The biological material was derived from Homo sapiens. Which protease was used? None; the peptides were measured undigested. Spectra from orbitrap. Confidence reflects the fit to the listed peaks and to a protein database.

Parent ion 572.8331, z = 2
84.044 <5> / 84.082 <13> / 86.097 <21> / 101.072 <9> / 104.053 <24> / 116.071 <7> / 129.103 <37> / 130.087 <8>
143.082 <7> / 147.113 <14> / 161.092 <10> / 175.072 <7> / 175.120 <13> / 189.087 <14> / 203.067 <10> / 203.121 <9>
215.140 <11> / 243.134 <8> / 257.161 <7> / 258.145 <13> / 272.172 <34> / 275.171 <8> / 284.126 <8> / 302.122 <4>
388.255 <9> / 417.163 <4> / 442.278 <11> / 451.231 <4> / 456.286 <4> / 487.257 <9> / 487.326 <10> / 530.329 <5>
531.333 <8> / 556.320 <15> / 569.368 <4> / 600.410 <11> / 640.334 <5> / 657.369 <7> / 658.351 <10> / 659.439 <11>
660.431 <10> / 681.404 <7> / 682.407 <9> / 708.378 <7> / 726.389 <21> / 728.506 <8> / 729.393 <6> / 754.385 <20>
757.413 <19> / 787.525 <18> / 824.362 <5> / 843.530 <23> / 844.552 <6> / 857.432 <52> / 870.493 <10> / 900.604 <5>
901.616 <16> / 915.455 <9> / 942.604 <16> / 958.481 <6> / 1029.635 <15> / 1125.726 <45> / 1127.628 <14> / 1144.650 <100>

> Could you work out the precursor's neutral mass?
Using (m/z − 1.00728) × 2, the mass is 1143.652 Da.

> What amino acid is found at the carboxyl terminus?
Lysine, i.e. K.

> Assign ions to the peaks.
y1 +K 147.113, y2 +Q 275.171, y3 +I 388.255, y4 +V 487.326, y5 +I 600.410, y6 +K 728.506, y7 +D 843.530, y8 +V 942.604, y9 +S 1029.635, b2 +DS 203.067, b4 +VD 417.163, b6 +KI 658.351, b7 +V 757.413, b8 +I 870.493, y1-H2O 129.103, y1-NH3 130.087, y2-H2O 257.161, y2-NH3 258.145, b3-H2O 284.126, b6-H2O 640.334, a2 175.072, int. VDKI 456.286, imm Q-NH3 84.044, imm K-NH3 84.082, imm L/I 86.097, imm Q 101.072

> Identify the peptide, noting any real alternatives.
DSVDKIVIQK [99%]

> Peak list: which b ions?
b2, b4, b6, b7 and b8.

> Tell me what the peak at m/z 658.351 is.
Ion: b6. m/z: 658.351. Corresponds to the first 6 residues (DSVDKI), charge 1+.